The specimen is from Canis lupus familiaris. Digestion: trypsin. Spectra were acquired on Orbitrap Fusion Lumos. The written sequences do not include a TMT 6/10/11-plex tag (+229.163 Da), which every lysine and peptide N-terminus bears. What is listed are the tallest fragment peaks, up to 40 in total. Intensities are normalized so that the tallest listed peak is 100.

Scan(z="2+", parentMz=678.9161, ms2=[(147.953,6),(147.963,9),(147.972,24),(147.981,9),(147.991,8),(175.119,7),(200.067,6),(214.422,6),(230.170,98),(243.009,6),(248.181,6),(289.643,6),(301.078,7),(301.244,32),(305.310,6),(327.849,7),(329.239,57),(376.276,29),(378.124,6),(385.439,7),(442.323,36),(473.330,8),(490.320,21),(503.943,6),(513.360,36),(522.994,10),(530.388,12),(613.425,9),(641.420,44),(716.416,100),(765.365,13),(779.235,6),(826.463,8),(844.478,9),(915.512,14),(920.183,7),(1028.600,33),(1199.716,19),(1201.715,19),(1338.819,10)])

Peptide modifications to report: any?
No, there is none to report.

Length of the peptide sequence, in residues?
It has 8 residues.

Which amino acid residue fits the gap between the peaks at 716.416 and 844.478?
Gap of 128.062 observed, consistent with residue mass 128.059 for glutamine (Q).

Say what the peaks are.
mz,ion
230.170,intact tag
301.244,a1
329.239,b1
376.276,y1
442.323,b2
490.320,y2
513.360,b3
613.425,a4
641.420,b4
716.416,y4
826.463,y5-H2O
844.478,y5
915.512,y6
1028.600,y7

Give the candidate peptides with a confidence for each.
* VLAQPENK (0.99)

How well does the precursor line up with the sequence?
The calculated value is m/z 678.9162, and the resulting error is -0.1 ppm.